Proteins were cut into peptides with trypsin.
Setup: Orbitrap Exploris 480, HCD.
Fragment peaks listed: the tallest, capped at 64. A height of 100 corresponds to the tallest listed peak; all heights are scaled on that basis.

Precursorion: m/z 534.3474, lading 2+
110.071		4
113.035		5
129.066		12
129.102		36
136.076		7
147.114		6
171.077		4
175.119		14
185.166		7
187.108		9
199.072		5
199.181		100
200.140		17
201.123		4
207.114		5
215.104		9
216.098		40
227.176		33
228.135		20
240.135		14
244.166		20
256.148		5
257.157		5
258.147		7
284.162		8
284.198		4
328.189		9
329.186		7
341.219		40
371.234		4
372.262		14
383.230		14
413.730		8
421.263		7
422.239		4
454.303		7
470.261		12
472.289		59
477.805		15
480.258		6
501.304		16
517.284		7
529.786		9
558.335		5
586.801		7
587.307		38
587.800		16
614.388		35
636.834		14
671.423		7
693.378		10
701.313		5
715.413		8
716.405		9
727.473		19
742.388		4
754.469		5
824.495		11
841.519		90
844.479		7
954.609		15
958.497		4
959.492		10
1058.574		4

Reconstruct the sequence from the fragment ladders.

Precursor at m/z 534.3474 and 2+, hence neutral mass 1066.680 Da.

y series, C-terminal residue first, counted from water plus a proton (19.018):
y1 147.114: +128.096 = K
y2 244.166: +97.052 = P
y3 372.262: +128.096 = K
y4 501.304: +129.042 = E
y5 614.388: +113.084 = L/I
y6 727.473: +113.085 = L/I
y7 841.519: +114.046 = N
y8 954.609: +113.090 = L/I
MH+ - last y ion: 113.08 = L/I

From a start of one proton (1.007), the b ions read from the N-terminal end:
b2 227.176: +226.169 = maybe L/I + L/I
b3 341.219: +114.043 = N
b4 454.303: +113.084 = L/I

Matched peptide: IINLLEKPK. Calculated mass: 1066.675 Da. The masses do not tell L from I, so that choice is not read from the ladders.

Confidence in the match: 99%
Peak assignments: 147.114 is y1, 244.166 is y2, 372.262 is y3, 501.304 is y4, 614.388 is y5, 727.473 is y6, 841.519 is y7, 421.263 is y7++, 954.609 is y8, 477.805 is y8++, 227.176 is b2, 341.219 is b3, 454.303 is b4, 129.102 is y1-H2O, 824.495 is y7-NH3, 199.181 is a2, 200.140 is int IN-CO, 228.135 is int IN, 240.135 is int EK-H2O, 258.147 is int EK, 470.261 is int NLLE
Probable second peptide in the scan: TNLVDVDQKDPLSR, 3+, precursor 533.95. Ions: 175.119 is y1, 216.098 is b2, 329.186 is b3, 472.289 is y4, 715.413 is y6, 958.497 is y8